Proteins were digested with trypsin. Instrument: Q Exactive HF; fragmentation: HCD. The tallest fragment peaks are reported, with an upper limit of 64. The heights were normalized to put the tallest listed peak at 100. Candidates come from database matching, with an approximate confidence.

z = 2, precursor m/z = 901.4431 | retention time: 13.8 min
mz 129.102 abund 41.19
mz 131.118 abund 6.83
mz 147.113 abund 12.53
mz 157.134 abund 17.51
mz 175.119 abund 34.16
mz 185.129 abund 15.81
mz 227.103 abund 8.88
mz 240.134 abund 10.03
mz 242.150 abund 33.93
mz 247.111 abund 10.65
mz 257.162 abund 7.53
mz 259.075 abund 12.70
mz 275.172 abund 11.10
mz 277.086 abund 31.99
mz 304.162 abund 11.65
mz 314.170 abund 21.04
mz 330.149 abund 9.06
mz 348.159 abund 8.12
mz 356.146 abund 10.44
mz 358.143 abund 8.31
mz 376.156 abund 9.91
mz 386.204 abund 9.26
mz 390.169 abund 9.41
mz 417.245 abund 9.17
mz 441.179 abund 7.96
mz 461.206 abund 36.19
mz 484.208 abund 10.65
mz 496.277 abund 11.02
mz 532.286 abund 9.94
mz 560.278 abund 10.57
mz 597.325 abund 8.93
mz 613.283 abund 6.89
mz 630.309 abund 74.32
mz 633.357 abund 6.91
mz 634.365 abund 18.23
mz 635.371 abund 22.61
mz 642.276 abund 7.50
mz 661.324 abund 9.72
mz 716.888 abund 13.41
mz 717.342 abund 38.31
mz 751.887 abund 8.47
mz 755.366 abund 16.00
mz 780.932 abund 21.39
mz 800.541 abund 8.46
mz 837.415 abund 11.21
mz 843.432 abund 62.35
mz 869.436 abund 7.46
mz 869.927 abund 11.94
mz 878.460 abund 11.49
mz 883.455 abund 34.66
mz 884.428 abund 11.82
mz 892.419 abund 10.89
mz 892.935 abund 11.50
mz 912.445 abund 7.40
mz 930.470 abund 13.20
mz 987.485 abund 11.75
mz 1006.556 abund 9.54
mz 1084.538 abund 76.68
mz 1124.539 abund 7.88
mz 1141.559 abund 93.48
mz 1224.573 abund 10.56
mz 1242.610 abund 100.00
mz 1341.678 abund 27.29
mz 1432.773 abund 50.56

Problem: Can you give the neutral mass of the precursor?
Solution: The expression (m/z − 1.00728) × 2 evaluates to 1800.872 Da.

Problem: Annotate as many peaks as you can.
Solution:
* 157.134 = a2
* 175.119 = y1
* 185.129 = b2
* 247.111 = internal M[Oxidation]V
* 259.075 = internal EM[Oxidation]-H2O
* 277.086 = internal EM[Oxidation]
* 304.162 = y2
* 314.170 = b3
* 330.149 = internal M[Oxidation]VT-H2O
* 348.159 = internal M[Oxidation]VT
* 358.143 = internal EM[Oxidation]V-H2O
* 376.156 = internal EM[Oxidation]V
* 390.169 = internal IEM[Oxidation]
* 417.245 = y3
* 461.206 = b4
* 496.277 = b5-CH4SO
* 560.278 = b5
* 597.325 = b6-CH4SO
* 661.324 = b6
* 843.432 = y7
* 869.436 = parent-CH4SO^2
* 892.935 = parent-NH3^2
* 912.445 = y8-H2O
* 930.470 = y8
* 987.485 = y9
* 1084.538 = y10
* 1124.539 = y11-NH3
* 1141.559 = y11
* 1242.610 = y12
* 1341.678 = y13

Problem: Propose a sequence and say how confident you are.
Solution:
1. AIEM[Oxidation]VTGPGSPNNTIER 99%